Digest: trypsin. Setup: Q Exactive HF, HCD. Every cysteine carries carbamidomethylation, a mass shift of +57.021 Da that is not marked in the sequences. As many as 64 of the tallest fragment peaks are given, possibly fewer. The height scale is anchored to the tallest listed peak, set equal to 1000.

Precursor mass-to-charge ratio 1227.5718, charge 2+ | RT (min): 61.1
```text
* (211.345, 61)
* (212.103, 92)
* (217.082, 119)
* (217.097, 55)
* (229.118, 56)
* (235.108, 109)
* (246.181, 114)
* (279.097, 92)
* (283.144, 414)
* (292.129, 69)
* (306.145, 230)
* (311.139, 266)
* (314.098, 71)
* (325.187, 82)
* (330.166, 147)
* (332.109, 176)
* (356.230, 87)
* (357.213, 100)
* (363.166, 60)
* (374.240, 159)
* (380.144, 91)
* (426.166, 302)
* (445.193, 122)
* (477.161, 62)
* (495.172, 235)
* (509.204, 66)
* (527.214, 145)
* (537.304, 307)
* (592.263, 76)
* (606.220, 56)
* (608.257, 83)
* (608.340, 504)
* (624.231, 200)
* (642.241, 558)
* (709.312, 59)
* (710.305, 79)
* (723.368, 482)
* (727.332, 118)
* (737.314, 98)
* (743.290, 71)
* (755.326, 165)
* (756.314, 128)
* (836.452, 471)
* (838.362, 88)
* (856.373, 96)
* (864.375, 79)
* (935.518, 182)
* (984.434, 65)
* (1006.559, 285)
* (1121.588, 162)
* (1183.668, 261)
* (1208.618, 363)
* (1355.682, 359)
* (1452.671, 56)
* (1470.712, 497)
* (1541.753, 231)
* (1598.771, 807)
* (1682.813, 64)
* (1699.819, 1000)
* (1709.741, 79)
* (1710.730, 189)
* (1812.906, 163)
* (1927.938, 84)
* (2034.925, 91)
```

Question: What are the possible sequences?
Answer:
1. FYDTDITGADFSDAVIDAYQVK (confident, 99%)

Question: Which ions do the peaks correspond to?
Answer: y16 at 1699.819, y15 at 1598.771, b5 at 642.241, y5 at 608.340, y13 at 1470.712, y6 at 723.368, y7 at 836.452, a2 at 283.144, y11 at 1208.618, y12 at 1355.682, y4 at 537.304, b3 at 426.166, y9 at 1006.559, b2 at 311.139, int. YDTD at 495.172, y14 at 1541.753, b5-H2O at 624.231, y8 at 935.518, int. DTD at 332.109, b6 at 755.326, y17 at 1812.906, y10 at 1121.588, y3 at 374.240, int. TDI at 330.166, b4 at 527.214, int. DTDI at 445.193, int. DT at 217.082, a6 at 727.332, y2 at 246.181, int. FS at 235.108, y3-NH3 at 357.213, b6-H2O at 737.314, b7 at 856.373, int. YD at 279.097, int. YDT at 380.144, b7-H2O at 838.362, y3-H2O at 356.230, y18 at 1927.938, int. DTD-H2O at 314.098, int. YQ at 292.129, b4-H2O at 509.204, b9 at 984.434, int. AYQ at 363.166, int. DI at 229.118, int. FS-H2O at 217.097

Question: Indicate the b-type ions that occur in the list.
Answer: b2, b3, b4, b5, b6, b7 and b9.

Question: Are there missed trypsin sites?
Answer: None.

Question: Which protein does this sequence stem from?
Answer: Sll0301 protein (sll0301, Q55531), residues 124 to 145.

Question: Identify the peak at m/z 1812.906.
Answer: The peak at m/z 1812.906 is y17: the last 17 residues (ITGADFSDAVIDAYQVK), charge 1+.